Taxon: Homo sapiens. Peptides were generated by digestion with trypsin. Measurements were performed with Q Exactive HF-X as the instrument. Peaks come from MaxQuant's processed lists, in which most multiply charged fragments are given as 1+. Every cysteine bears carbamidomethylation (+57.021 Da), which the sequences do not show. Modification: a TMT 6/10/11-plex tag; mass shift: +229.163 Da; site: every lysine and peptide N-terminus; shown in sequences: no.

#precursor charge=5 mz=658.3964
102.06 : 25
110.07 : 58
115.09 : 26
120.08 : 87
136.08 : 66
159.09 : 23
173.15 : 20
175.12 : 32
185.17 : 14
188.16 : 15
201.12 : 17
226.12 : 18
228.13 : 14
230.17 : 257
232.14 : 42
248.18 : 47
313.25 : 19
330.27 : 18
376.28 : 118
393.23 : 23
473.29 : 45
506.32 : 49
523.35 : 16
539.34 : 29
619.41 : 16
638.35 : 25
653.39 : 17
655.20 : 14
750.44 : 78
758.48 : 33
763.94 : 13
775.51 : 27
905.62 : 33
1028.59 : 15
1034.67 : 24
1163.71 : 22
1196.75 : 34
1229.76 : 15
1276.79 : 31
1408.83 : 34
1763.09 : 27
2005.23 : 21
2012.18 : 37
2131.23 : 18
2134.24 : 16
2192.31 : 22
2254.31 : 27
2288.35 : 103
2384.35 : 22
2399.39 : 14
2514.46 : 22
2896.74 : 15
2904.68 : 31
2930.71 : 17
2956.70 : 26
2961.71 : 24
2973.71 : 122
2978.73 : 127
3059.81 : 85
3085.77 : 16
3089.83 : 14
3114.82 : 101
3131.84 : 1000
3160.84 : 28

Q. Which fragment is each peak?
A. 376.28 = y1, 905.62 = y4, 1034.67 = y5, 1163.71 = y6, 1276.79 = y7, 1763.09 = y9, 2005.23 = y11, 2288.35 = y13, 393.23 = b1, 506.32 = b2, 619.41 = b3, 775.51 = b4, 2012.18 = b12, 2254.31 = b14, 2399.39 = y14-NH3, 758.48 = b4-NH3, 102.06 = immonium E, 136.08 = immonium Y, 159.09 = immonium W, 230.17 = tag ion

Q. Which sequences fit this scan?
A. {"YLIRPQPWLEKEIEEATKK": "99%"}

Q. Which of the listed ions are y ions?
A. y1, y4, y5, y6, y7, y9, y11 and y13.